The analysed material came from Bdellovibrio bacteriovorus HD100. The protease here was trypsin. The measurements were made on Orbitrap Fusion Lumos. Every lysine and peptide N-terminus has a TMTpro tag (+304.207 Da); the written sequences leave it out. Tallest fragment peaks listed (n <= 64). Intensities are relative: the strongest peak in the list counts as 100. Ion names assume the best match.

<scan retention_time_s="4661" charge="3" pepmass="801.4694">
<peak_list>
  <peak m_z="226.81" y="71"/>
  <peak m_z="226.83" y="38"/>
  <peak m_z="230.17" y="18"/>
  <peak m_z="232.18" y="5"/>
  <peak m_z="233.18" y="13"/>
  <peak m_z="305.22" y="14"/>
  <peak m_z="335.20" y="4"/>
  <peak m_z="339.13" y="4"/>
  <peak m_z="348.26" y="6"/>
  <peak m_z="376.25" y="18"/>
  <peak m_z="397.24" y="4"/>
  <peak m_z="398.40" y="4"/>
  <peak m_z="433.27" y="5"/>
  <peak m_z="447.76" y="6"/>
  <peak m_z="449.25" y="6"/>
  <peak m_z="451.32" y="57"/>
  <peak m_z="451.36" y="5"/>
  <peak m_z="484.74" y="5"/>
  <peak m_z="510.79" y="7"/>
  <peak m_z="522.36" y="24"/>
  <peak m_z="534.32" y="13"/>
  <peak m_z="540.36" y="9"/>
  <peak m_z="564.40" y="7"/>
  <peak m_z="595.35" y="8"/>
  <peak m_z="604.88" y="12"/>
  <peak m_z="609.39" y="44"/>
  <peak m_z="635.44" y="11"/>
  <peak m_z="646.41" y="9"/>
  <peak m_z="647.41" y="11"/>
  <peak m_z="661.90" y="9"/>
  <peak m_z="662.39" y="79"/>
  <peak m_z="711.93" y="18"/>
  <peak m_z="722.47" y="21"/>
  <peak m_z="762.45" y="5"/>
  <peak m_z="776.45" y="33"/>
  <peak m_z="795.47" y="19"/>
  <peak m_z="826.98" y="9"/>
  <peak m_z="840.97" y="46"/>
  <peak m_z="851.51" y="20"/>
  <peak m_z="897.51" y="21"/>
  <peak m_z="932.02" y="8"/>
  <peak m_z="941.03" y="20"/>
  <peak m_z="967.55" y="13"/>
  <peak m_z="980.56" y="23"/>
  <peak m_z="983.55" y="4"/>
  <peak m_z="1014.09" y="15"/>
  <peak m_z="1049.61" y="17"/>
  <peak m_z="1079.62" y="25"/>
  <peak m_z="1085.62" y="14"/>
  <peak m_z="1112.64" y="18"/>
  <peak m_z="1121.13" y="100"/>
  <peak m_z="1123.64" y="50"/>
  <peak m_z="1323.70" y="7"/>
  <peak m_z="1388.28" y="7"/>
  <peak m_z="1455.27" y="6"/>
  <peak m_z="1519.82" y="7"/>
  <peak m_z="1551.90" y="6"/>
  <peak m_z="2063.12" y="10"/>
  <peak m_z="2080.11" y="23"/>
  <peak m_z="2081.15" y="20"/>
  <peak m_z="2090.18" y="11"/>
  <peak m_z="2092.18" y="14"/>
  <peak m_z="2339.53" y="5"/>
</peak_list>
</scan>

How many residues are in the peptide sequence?
It has 14 residues.

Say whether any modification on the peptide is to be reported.
Nope.

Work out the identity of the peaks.
662.39 [b7++], 451.32 [y1], 840.97 [b10++], 609.39 [y3], 776.45 [b9++], 1079.62 [y7], 522.36 [y2], 980.56 [y6], 897.51 [b11++], 722.47 [y4], 941.03 [b12++], 851.51 [y5], 795.47 [precursor-H2O+++], 711.93 [b8++], 376.25 [b1], 1014.09 [y13++], 305.22 [tag ion], 534.32 [b3], 967.55 [b13-H2O++], 604.88 [b6++], 647.41 [b4], 540.36 [b5++], 932.02 [b12-H2O++], 1323.70 [y9], 348.26 [a1], 1551.90 [b9], 433.27 [b2]

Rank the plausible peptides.
AGTLKEDVEELSAK - confident

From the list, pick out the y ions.
y1, y2, y3, y4, y5, y6, y7, y9 and y13.

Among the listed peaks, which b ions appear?
b1, b2, b3, b4, b5, b6, b7, b8, b9, b10, b11 and b12.

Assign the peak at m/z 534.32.
m/z 534.32 is identified as b3, representing the first 3 residues (AGT), charge 1+.